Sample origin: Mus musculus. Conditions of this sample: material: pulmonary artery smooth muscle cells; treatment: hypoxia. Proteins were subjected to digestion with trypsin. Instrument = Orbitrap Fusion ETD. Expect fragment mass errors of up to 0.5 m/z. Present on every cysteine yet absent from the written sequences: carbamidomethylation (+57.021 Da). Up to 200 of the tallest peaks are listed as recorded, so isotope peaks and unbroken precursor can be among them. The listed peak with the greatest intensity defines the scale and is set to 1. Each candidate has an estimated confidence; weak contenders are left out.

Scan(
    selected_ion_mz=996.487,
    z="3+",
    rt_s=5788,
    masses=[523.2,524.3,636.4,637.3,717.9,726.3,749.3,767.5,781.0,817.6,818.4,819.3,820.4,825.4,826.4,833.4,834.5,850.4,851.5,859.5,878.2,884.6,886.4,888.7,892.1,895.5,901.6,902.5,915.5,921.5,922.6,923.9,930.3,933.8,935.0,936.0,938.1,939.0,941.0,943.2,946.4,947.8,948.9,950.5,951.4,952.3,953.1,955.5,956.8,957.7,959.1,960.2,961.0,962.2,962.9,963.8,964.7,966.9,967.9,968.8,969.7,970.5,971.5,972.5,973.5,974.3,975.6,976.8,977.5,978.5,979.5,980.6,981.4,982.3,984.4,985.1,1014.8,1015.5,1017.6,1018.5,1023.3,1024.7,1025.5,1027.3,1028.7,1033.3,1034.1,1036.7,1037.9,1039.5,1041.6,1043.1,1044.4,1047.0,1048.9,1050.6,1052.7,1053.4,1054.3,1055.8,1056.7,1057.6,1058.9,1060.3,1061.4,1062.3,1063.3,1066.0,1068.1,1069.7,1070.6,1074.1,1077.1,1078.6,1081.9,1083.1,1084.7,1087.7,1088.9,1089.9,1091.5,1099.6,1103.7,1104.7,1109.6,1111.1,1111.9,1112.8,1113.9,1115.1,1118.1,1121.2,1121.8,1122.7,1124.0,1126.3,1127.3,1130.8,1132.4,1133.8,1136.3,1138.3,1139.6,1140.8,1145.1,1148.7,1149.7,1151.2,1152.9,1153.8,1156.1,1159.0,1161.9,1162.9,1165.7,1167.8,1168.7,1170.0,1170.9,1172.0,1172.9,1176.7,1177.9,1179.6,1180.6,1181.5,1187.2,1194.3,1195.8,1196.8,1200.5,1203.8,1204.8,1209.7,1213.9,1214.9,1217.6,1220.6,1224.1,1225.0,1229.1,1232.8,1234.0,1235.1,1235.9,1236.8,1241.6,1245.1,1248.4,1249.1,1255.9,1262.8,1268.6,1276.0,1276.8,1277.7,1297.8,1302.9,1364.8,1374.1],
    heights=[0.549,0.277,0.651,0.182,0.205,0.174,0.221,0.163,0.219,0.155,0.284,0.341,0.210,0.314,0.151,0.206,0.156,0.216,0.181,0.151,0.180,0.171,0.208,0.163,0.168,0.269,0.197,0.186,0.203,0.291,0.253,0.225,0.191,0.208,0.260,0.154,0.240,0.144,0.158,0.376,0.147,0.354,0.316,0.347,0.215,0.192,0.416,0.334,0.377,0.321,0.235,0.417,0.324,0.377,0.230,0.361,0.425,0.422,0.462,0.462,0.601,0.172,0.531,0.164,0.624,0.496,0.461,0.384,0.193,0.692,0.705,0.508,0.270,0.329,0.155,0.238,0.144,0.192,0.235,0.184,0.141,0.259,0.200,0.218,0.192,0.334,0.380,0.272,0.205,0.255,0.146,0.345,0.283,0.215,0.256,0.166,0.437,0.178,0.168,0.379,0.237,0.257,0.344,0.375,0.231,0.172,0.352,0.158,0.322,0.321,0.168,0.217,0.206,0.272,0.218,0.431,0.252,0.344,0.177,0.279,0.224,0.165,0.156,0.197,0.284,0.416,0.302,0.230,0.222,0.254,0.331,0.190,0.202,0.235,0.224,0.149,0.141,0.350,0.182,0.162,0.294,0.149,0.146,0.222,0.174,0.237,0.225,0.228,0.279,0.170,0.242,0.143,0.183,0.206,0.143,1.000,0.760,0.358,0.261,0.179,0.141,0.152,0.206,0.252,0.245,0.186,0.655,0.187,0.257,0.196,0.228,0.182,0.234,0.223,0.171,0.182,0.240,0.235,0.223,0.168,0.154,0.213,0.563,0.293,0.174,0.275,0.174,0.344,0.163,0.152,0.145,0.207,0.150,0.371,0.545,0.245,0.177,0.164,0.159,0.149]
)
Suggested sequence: IQENIQVFDFQLSDEEMATILSFNR (0.90)
Formula: C132H203N33O44S
Share of listed intensity explained: 9%
Bonds covered: 11 of 24
Protein's organism: Mus musculus
Precursor neutral mass: 2986.439 Da
Identified fragments: y4 = 523.2, y5 = 636.4, y5 M+1 = 637.3, b6 = 726.3, y6 = 749.3, b7 = 825.4, b7 M+1 = 826.4, y7 = 850.4, y8 = 921.5, b17^2+ = 1034.1, y9 = 1052.7, b18^2+ = 1069.7, b9 = 1087.7, y20^2+ = 1195.8, b22^2+ = 1276.8